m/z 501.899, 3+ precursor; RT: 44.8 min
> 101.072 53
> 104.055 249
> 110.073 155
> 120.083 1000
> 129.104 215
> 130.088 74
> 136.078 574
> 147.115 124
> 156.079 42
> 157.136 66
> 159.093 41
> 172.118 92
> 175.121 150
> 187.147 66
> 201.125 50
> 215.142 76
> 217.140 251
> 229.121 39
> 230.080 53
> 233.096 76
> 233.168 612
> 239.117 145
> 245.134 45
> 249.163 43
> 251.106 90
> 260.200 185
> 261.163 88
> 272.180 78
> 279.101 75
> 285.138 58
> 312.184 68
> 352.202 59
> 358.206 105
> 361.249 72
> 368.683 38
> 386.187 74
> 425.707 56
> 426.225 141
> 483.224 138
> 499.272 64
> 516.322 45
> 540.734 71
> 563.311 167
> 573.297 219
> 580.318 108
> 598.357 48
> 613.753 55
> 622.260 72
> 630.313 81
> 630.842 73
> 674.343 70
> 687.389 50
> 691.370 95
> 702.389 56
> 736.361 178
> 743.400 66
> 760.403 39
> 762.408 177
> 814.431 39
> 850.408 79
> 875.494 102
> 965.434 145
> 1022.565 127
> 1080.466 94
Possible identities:
1. FIYDN(deam)NYFNHR (prob. 98%)
Modified residues: deamidation on N5
Share of listed intensity explained: 52%
Observed mass: 1502.675 Da
Residues the ladder does not order: F1-I2
Matched peaks: {"F immonium": 120.083, "a2": 233.168, "Y immonium": 136.078, "y4": 573.297, "y5": 736.361, "H immonium": 110.073, "y1": 175.121, "y7": 965.434, "y3": 426.225, "y7(2+)": 483.224, "y8": 1080.466, "internal YD-28": 251.106, "b2": 261.163, "y6": 850.408, "internal YD": 279.101, "y9(2+)": 622.260, "y8(2+)": 540.734, "y2": 312.184, "y6(2+)": 425.707, "y9-17(2+)": 613.753, "internal N(deam)N": 230.080, "y5(2+)": 368.683}

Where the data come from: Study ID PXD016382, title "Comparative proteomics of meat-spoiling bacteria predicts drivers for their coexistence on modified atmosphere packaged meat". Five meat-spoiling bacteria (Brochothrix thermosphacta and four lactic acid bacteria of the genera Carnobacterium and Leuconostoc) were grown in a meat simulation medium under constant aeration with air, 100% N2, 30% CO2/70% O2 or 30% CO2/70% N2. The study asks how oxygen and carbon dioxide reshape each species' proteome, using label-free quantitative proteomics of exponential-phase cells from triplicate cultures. Sample details: material: bacterial cells; medium: meat simulation medium; time: exponential growth phase. Protease for the digest: trypsin. Instrument: Q Exactive HF-X; fragmentation: HCD.